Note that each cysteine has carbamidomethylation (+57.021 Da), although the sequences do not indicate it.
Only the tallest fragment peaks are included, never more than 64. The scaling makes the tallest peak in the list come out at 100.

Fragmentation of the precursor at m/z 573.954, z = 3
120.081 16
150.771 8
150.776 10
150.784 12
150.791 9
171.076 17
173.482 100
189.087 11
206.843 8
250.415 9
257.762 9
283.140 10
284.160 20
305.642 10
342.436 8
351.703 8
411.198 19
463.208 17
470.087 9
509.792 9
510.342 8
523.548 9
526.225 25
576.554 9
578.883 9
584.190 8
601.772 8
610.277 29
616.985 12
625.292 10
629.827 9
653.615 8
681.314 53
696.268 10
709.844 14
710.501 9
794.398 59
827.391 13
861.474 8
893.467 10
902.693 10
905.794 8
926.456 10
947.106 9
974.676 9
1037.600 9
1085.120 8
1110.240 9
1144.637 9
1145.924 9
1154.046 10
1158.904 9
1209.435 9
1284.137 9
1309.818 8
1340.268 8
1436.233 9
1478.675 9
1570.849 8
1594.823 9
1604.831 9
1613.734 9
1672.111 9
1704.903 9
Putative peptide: STLPANQDVLAFQCR
Probability: 0.99
Mods: only the fixed ones
Molecular formula: C73H118N22O24S
Bonds covered: 7 of 14
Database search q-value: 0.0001
Observed mass: 1718.840 Da
Residues the ladder does not order: S1-T2, P4-D8, Q13-R15
What each peak is: 120.081 -> imm(F); 171.076 -> b2-H2O; 189.087 -> b2; 283.140 -> internal PAN; 284.160 -> b3-H2O; 305.642 -> y4++; 411.198 -> internal PANQ; 463.208 -> y3; 526.225 -> internal PANQD; 610.277 -> y4; 625.292 -> internal PANQDV; 681.314 -> y5; 709.844 -> y12++; 794.398 -> y6; 827.391 -> b8; 893.467 -> y7; 926.456 -> b9

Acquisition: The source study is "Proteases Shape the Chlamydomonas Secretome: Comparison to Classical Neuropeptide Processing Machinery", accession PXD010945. The sample material stems from Chlamydomonas reinhardtii. Sample conditions: material: soluble secretome of mating gametes; extract: SDS-PAGE gel slice, tryptic digest. Proteins were subjected to digestion with trypsin. Fragment spectra were generated by HCD and measured on Orbitrap Fusion.